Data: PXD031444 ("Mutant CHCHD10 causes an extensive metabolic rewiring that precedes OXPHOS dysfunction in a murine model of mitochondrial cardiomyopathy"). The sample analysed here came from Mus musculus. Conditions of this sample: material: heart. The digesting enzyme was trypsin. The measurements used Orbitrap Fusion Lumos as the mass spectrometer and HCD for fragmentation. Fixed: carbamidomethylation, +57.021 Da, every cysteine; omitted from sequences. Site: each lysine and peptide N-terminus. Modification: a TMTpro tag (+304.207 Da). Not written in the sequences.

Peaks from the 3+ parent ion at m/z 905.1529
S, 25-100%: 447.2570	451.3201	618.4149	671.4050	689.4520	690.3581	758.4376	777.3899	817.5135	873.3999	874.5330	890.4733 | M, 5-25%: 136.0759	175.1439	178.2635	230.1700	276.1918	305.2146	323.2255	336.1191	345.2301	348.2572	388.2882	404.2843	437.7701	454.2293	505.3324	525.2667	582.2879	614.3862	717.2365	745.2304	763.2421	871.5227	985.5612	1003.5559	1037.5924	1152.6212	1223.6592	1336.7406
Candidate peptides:
  VTIAQGYDALSSM[Oxidation]ANISGYK [firm, 99%]
Formula: C107[13C]14H195N25[15N]4O38S | Error: +2.9 ppm | Cleavages seen: 16 of 19 | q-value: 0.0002 | Protein match: NAD(P) transhydrogenase, mitochondrial (Nnt, Q61941) | Species: Mus musculus | Measured neutral mass: 2712.437 Da | Order not shown by the fragments: S11-A14
Fragment ions: 451.32 = y1, 614.39 = y2, 671.41 = y3, 758.44 = y4, 871.52 = y5, 985.56 = y6, 404.28 = b1, 505.33 = b2, 618.41 = b3, 689.45 = b4, 817.51 = b5, 874.53 = b6, 1037.59 = b7, 1152.62 = b8, 1223.66 = b9, 1336.74 = b10, 336.12 = int GYD, 136.08 = imm. Y, 305.21 = intact tag